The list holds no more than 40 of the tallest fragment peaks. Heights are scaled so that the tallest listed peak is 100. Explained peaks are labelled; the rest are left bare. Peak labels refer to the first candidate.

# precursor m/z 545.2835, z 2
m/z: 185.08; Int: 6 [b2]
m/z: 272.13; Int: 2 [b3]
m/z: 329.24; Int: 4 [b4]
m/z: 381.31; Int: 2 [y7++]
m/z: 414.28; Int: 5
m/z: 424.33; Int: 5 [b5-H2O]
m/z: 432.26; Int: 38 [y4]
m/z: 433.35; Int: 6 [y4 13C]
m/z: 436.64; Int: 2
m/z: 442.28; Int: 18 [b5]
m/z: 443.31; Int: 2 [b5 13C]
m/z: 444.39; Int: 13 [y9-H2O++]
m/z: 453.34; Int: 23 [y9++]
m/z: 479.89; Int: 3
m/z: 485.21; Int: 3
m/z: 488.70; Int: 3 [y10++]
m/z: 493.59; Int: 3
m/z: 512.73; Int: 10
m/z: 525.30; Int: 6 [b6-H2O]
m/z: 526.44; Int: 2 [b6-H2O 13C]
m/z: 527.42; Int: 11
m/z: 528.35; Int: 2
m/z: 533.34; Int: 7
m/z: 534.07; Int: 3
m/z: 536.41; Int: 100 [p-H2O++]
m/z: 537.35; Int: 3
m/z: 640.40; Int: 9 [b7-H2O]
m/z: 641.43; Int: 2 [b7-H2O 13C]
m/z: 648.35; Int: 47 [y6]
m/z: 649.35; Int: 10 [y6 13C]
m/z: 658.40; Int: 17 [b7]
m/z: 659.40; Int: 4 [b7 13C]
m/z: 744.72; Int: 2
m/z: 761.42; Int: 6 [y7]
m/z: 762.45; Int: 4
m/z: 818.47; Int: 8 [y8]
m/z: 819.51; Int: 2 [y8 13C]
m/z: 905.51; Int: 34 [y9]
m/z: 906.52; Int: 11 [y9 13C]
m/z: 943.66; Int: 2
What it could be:
  LASGITDPGMK (firm, 99%)
Modified residues: none | Molecular formula: C46H80N12O16S | Precursor mass error: -1.1 ppm | Neutral mass: 1088.552 Da | Residues whose order the peaks leave open: T6-D7, P8-K11

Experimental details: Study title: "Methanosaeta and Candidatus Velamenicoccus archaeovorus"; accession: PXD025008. Experimental condition: run type: fraction series; organism: Methanosaeta and Candidatus Velamenicoccus archaeovorus (enrichment culture); material: cells; medium: methanogenic medium with limonene as carbon source; extract: 10 000 S pellet (10kS cells); fraction: gel slice 01. Digest: trypsin. The instrument was LTQ Orbitrap Velos, and the fragmentation method was CID. Low-resolution MS/MS; allow 0.5 m/z on fragment masses.